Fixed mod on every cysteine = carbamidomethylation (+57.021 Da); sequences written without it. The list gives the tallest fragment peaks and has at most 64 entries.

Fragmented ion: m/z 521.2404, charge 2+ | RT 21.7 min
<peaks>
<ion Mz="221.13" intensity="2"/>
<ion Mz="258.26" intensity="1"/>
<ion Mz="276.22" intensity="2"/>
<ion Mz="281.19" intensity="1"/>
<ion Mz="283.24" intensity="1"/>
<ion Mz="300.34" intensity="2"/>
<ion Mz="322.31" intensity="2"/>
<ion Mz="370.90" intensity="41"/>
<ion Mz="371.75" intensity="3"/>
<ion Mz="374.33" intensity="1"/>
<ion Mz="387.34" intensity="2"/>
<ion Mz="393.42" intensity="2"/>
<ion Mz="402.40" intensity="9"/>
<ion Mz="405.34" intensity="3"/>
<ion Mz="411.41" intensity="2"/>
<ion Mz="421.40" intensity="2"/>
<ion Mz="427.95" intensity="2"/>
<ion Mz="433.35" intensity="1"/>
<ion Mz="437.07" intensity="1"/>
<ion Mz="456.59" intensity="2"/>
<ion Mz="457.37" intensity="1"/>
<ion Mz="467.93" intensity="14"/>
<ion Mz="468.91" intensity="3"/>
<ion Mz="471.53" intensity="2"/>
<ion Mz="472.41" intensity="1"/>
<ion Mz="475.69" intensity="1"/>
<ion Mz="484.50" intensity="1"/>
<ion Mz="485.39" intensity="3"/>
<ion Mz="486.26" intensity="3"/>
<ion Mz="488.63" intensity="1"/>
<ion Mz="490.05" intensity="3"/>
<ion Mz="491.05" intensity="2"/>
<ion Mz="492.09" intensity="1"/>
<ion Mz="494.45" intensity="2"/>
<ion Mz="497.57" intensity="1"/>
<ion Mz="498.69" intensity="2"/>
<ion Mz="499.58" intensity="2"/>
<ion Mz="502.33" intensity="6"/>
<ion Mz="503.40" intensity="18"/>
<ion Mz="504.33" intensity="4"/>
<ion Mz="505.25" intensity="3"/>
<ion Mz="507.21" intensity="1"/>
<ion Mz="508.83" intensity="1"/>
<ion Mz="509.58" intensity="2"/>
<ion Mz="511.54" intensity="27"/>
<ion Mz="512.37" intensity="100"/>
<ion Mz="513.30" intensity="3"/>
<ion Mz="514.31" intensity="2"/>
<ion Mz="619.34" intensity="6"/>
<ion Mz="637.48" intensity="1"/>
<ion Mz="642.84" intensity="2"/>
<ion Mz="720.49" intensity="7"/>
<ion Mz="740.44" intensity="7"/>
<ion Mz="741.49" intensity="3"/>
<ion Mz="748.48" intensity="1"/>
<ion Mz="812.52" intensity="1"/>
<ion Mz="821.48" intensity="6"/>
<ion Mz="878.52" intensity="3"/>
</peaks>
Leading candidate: YGTTVDEEK
Estimated confidence: 0.99
PTMs: none
Chemical formula: C44H68N10O19
Theoretical neutral mass: 1040.4662 Da
Precursor mass error: +0.0 ppm
Intensity explained: 47%
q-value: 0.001
From protein: Teneurin-4 (Tenm4, Q3UHK6)
Order not shown by the fragments: T4-E7, E8-K9
Annotation:
b2 221.13
y2 276.22
y7-H2O++ 402.40
y4-H2O 502.33
y4-NH3 503.40
parent-H2O++ 512.37
y6 720.49
y7 821.48
y8 878.52

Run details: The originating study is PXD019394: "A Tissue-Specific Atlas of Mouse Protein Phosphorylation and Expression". Material from Mus musculus was analysed. Experimental condition: run type: fraction series; material: brain; extract: whole proteome, in-gel tryptic digest; fraction: 2. Proteins were proteolysed with trypsin. Run on LTQ Orbitrap, fragmented with CID. Fragment m/z values are accurate only to about 0.5.